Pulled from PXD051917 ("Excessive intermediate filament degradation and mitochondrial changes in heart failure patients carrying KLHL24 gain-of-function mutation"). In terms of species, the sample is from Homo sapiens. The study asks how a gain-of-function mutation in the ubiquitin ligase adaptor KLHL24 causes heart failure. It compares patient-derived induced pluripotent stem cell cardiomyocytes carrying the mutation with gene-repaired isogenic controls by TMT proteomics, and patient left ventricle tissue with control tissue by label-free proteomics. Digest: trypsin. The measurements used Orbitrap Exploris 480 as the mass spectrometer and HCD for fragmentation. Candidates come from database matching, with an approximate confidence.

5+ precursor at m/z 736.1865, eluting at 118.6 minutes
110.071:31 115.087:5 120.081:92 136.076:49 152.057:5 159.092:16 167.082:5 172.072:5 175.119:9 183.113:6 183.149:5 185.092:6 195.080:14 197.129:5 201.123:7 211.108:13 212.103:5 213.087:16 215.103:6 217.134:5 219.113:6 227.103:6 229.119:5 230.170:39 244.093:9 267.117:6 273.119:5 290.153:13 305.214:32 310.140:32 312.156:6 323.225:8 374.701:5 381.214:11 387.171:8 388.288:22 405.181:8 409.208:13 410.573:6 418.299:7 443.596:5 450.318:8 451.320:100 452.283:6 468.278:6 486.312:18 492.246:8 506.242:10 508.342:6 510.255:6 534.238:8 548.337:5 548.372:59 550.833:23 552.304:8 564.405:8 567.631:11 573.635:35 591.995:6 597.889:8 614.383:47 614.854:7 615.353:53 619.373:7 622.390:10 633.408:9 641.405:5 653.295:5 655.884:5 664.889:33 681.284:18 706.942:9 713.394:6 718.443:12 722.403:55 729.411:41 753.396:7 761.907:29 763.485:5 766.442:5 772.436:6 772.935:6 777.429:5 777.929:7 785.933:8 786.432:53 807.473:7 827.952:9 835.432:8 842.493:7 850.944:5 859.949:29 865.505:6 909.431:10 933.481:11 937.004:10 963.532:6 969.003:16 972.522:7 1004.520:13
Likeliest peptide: [TMTpro]-FSK[TMTpro]EEVDQM[Oxidation]FAAFPPDVTGNLDYK[TMTpro]
Probability: 99%
Molecular formula: C149[13C]21H257N31[15N]6O50S; Mass error: +0.2 ppm; Cleavages seen: 16 of 23; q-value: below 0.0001; Species: Homo sapiens
Peak annotations:
imm F: 120.08
imm Y: 136.08
internal-GN: 172.07
internal-VT-H2O: 183.11
internal-PD-CO: 185.09
internal-VT: 201.12
internal-EV-H2O: 211.11
internal-PD: 213.09
internal-VD: 215.10
internal-FA: 219.11
internal-EV: 229.12
internal-DQ: 244.09
internal-TGN: 273.12
tag ion: 305.21
internal-PPD: 310.14
internal-PDV: 312.16
internal-PPDV: 409.21
y1: 451.32
b1: 452.28
b3(2+): 486.31
internal-PPDVT: 510.26
b4(2+): 550.83
y2: 614.38
b5(2+): 615.35
b6-H2O(2+): 655.88
b6(2+): 664.89
b7(2+): 722.40
y3: 729.41
y11-NH3(2+): 753.40
y11(2+): 761.91
b8-H2O(2+): 777.43
b8-H2O(2+) isotope: 777.93
b8(2+): 786.43
y4: 842.49
b9-H2O(2+): 850.94
b9(2+): 859.95
b10(2+): 933.48
b11(2+): 969.00
b12(2+): 1004.52